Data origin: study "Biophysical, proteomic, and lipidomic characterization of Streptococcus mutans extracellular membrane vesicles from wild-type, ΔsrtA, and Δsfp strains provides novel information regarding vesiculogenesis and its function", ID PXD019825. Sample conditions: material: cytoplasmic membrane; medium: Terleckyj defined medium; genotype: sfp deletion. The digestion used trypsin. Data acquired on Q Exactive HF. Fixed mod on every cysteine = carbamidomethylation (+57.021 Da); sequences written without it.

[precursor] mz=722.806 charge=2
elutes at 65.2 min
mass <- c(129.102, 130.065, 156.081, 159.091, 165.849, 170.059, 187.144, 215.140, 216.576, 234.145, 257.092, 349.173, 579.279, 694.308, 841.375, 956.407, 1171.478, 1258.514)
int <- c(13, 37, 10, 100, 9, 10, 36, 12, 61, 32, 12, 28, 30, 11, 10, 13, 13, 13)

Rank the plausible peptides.
WSNTDFDMVDSK (very high)

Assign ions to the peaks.
y1-H2O: 129.102
W immonium: 159.091
y2: 234.145
y3: 349.173
y5: 579.279
y6: 694.308
y7: 841.375
y8: 956.407
y10: 1171.478
y11: 1258.514

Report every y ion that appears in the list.
y2, y3, y5, y6, y7, y8, y10 and y11.